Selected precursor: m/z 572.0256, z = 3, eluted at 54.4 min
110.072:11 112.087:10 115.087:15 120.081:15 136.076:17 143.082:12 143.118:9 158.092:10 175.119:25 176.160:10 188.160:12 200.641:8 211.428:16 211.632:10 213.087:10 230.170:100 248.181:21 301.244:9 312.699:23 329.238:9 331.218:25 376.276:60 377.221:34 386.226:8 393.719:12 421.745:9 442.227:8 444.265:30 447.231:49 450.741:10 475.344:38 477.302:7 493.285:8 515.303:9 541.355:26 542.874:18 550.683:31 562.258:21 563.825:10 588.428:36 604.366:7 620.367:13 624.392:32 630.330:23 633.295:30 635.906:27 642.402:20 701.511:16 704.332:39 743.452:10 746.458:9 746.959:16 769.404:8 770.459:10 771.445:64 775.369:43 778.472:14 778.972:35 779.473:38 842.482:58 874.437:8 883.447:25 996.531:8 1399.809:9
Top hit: [+229.1629]-VDADRNLLLVK[+229.1629]
Assignment confidence: 0.99
Other candidates: nothing close
PTMs: a TMT 6/10/11-plex tag on the N-terminus and a TMT 6/10/11-plex tag on K11; Elemental formula: C71[13C]8H138N18[15N]2O21; Monoisotopic mass: 1713.0554 Da; Bonds covered: 10 of 10; From protein: Large ribosomal subunit protein uL3 (rplC, Q31L07); Taxon: Synechococcus elongatus
Peak labels: 112.087 R-NH3 immonium, 230.170 intact tag, 301.244 a1, 329.238 b1, 376.276 y1, 393.719 b5^2, 442.227 b6-NH3^2, 444.265 b2, 450.741 b6^2, 475.344 y2, 515.303 b3, 542.874 y7^2, 563.825 b8^2, 588.428 y3, 620.367 b9^2, 630.330 b4, 635.906 y9^2, 701.511 y4, 769.404 b5-NH3, 883.447 b6-NH3, 996.531 b7-NH3
Likely also present: [+229.1629]-TPLTEAVAAADSQGR (3+, m/z 572.64): 175.119 y1, 447.231 y4, 541.355 b3, 562.258 y5, 633.295 y6, 642.402 b4, 704.332 y7, 771.445 b5, 775.369 y8, 842.482 b6, 874.437 y9

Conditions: Taxon: Synechococcus elongatus PCC 7942 = FACHB-805. Protein pellets digested with trypsin in ammonium bicarbonate/trifluoroethanol after TCEP/iodoacetamide; C18 StageTip cleanup; TMT labelling, pooled, SepPak cleanup; nanoLC C18 125 min gradient; Q Exactive HF-X, top-10 HCD. Recorded for this sample: strain: PCC 7942. The protease used was trypsin.